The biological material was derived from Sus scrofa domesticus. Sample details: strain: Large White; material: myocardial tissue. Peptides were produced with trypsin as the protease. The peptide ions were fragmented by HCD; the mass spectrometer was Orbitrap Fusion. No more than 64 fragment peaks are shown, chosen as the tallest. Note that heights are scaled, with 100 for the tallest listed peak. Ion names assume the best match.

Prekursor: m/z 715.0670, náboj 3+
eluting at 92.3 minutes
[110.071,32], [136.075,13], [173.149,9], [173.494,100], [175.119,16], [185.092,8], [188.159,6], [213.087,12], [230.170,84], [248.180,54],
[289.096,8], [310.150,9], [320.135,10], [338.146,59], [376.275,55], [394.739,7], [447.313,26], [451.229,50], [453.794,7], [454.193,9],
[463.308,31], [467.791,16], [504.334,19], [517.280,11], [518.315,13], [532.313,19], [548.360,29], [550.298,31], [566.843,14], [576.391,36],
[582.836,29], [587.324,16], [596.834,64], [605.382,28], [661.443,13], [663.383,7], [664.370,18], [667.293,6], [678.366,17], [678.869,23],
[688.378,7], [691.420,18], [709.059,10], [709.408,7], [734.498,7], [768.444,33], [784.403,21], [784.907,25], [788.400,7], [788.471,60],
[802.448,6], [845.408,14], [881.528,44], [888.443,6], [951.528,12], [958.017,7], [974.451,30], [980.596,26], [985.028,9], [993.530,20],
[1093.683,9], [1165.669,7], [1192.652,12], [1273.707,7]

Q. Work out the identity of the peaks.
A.
y1 +K(+229.16) 376.275
y2 +S 463.308
y3 +L 576.391
y4 +D 691.420
y5 +P 788.471
y5++ 394.739
y6 +Y 951.528
b2 +(+229.16)-FK(+229.16) 734.498
b4++ +AE 467.791
b5++ +E 532.313
b6 +E 1192.652
b6++ 596.834
b7++ +Y 678.366
b9++ +PD 784.403
precursor-H2O+++ 709.059
imm(Y) 136.075
intact tag 230.170
b7++ M+1 678.869
b9++ M+1 784.907

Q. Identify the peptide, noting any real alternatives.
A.
1. (+229.16)-FK(+229.16)AEEEYPDLSK(+229.16) - 0.99

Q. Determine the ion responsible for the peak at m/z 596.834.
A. The peak at m/z 596.834 belongs to b6++, i.e. the first 6 residues (FKAEEE), charge 2+.